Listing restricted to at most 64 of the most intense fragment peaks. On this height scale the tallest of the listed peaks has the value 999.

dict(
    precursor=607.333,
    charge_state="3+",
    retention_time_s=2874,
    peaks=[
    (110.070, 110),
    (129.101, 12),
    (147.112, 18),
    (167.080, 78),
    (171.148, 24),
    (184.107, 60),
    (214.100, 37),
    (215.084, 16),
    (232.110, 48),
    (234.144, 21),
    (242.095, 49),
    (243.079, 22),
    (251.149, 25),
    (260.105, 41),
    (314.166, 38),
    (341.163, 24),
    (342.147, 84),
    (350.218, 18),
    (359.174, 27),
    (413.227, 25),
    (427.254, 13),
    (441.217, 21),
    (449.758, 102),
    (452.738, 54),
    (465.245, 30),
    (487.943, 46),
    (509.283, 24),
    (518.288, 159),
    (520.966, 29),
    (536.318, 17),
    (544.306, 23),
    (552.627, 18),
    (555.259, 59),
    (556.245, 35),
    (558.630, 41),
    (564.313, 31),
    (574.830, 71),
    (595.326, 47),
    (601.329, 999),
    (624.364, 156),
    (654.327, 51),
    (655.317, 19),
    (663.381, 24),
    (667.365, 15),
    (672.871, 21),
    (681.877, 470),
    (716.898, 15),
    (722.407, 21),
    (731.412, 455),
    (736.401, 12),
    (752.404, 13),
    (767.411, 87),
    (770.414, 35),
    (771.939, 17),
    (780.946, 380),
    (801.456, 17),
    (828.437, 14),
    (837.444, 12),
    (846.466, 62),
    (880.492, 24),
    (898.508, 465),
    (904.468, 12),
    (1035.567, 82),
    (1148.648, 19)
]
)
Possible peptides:
  QMVVDVLHPTRPNVSK - 0.99
Modified residues: none | Elemental formula: C79H134N24O23S | Calculated monoisotopic mass: 1818.9774 Da | Share of listed intensity explained: 89% | Cleavages seen: 12 of 15 | Precursor neutral mass: 1818.977 Da
Matched peaks: {"immonium H": 110.07, "y1-H2O": 129.10, "y1": 147.11, "a2": 232.11, "y2": 234.14, "b2-H2O": 242.10, "b2-NH3": 243.08, "LH internal": 251.15, "b2": 260.11, "b3-H2O": 341.16, "b3-NH3": 342.15, "VLH internal": 350.22, "b3": 359.17, "VDVL internal": 427.25, "b4-NH3": 441.22, "y8++": 449.76, "b8-H2O++": 452.74, "DVLH internal": 465.25, "y13+++": 487.94, "y9-H2O++": 509.28, "y9++": 518.29, "y14+++": 520.97, "y5": 544.31, "b5-H2O": 555.26, "b5-NH3": 556.25, "y10++": 574.83, "parent-H2O+++": 601.33, "y11++": 624.36, "b6-H2O": 654.33, "b6-NH3": 655.32, "y12-H2O++": 672.87, "y12++": 681.88, "y13-H2O++": 722.41, "y13++": 731.41, "b7-H2O": 767.41, "y14-H2O++": 771.94, "y14++": 780.95, "y7": 801.46, "b15-H2O++": 828.44, "b15++": 837.44, "y15++": 846.47, "y8-H2O": 880.49, "y8": 898.51, "b8-H2O": 904.47, "y9": 1035.57, "y10": 1148.65}

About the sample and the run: The study's record names Yarrowia lipolytica and Rhodotorula toruloides. Digestion of the proteins employed trypsin. Fragmentation technique: HCD.